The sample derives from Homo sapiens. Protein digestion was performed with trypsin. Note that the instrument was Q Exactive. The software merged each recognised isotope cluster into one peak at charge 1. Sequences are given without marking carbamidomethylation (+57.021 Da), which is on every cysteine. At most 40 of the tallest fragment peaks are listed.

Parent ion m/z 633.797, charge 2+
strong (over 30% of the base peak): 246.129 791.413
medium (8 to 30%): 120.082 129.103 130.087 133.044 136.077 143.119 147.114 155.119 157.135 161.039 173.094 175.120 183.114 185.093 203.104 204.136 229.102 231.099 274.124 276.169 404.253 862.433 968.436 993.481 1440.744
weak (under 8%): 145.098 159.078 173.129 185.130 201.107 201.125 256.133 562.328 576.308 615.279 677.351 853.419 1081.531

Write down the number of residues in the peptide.
Residues: 12.

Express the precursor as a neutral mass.
Take the m/z, subtract 1.00728, multiply what remains by 2, and you get 1265.579 Da.

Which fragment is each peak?
147.114: y1
204.136: y2
404.253: y4
562.328: y6
677.351: y7
862.433: y9
993.481: y10
274.124: b2
129.103: y1-H2O
130.087: y1-NH3
133.044: a1
246.129: a2

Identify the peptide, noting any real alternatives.
CIMGQDGTSLGK
Assignment confidence: near certain, 99%

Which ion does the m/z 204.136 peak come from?
The identity of the m/z 204.136 peak is y2: the last 2 residues (GK), charge 1+.